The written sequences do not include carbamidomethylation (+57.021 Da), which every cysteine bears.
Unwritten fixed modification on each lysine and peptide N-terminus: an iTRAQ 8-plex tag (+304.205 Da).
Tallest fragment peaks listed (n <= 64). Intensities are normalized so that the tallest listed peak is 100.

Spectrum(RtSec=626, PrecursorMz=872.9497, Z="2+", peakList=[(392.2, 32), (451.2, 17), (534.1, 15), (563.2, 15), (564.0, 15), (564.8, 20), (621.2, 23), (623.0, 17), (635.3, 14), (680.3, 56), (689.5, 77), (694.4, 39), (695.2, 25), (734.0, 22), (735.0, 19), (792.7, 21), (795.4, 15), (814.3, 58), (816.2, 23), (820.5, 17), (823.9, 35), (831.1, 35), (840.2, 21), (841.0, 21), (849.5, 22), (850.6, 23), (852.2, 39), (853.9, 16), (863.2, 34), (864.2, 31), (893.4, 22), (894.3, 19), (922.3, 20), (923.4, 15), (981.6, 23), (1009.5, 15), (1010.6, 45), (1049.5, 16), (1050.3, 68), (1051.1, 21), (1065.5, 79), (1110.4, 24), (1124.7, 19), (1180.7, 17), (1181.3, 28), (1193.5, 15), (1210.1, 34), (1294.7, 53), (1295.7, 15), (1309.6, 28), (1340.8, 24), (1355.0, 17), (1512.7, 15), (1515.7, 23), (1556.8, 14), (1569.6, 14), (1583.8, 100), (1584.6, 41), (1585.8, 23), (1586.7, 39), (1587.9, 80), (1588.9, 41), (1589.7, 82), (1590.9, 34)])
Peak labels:
451.2: y(1)
635.3: y(3)
680.3: b(3)
852.2: b(5)
893.4: y(5)
981.6: b(6)
1065.5: y(7)
1110.4: b(7)
1180.7: y(8)
1181.3: b(8)
1294.7: b(9)
1295.7: b(9) M+1
1309.6: y(9)
Peptide: MEDGDEEALK
ID confidence: very high, 99%
Mods: only the fixed ones
Calculated monoisotopic mass: 1743.8810 Da
Error: +2.2 ppm
Bonds covered: 8 of 9
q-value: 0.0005
Observed mass: 1743.885 Da
Order not shown by the fragments: G4-D5

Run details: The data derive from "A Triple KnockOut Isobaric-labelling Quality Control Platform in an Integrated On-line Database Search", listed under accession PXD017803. Species of origin: Saccharomyces cerevisiae. Protein cleavage by trypsin. The data were collected using CID fragmentation. Low-resolution MS/MS; allow 0.5 m/z on fragment masses.